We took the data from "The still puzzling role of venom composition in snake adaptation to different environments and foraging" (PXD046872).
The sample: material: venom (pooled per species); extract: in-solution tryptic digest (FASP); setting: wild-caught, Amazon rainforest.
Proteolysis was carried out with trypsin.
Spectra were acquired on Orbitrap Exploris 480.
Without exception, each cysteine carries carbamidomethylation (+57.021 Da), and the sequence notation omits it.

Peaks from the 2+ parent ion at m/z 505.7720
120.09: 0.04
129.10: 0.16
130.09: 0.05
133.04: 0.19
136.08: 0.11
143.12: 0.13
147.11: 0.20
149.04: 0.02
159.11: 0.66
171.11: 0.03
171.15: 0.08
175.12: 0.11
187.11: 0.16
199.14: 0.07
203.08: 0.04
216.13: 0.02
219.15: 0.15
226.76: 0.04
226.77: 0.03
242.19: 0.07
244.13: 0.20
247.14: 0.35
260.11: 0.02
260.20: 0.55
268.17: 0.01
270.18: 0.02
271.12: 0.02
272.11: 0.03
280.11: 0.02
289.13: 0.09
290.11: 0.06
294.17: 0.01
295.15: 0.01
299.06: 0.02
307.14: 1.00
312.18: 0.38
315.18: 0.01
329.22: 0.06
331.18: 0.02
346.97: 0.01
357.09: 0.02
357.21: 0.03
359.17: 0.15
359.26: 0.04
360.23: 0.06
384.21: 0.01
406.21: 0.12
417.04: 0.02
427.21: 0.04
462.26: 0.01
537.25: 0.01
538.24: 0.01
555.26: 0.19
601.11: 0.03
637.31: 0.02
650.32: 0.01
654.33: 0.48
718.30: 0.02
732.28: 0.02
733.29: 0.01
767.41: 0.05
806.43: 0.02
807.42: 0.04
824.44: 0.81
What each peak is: 175.12 [y1], 312.18 [y2], 427.21 [y3], 555.26 [y4], 654.33 [y5], 767.41 [y6], 384.21 [y6++], 824.44 [y7], 462.26 [y8++], 187.11 [b2], 244.13 [b3], 357.21 [b4], 294.17 [y2-H2O], 295.15 [y2-NH3], 537.25 [y4-H2O], 538.24 [y4-NH3], 637.31 [y5-NH3], 806.43 [y7-H2O], 807.42 [y7-NH3], 159.11 [a2], 216.13 [a3], 329.22 [a4], 143.12 [int. GI-CO], 171.11 [int. GI], 270.18 [int. VGI]
Sequence: SVGIVQDHR
Conf.: confident, 99%
PTMs: none; Mass error: -1.0 ppm; Explained intensity: 47%; Precursor neutral mass: 1009.529 Da